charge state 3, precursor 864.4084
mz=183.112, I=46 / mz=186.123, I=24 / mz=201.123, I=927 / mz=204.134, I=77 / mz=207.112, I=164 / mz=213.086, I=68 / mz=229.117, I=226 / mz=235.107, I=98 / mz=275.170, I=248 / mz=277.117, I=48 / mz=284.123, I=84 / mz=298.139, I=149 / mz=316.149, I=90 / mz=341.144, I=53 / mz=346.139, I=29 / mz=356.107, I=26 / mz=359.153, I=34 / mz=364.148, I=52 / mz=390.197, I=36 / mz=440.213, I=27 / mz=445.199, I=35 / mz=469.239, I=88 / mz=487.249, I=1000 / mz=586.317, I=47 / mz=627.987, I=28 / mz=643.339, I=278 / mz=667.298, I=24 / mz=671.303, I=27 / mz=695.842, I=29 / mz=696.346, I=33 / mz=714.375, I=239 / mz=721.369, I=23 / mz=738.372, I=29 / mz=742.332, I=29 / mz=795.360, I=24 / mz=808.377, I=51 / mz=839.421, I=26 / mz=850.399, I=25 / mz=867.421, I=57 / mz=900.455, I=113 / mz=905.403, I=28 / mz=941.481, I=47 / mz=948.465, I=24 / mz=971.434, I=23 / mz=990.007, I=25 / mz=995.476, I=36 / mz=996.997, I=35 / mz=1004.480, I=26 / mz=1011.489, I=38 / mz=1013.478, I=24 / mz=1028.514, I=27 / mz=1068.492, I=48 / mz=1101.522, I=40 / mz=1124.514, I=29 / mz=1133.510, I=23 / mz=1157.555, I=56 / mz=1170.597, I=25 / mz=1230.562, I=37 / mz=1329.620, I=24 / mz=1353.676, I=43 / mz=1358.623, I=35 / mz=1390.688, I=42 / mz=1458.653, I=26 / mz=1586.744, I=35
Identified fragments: none
Possible sequences: unknown
Measured neutral mass: 2590.203 Da

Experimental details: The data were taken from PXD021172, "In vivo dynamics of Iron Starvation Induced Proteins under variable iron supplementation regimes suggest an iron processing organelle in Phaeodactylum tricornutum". The analysed material came from Phaeodactylum tricornutum. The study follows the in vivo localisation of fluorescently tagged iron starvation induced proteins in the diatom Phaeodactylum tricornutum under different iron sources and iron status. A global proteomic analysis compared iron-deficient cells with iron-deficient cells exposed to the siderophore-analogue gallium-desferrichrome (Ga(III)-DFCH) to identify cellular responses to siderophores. Experimental condition: material: cells. enzyme=trypsin. Instrument used: Q Exactive Plus.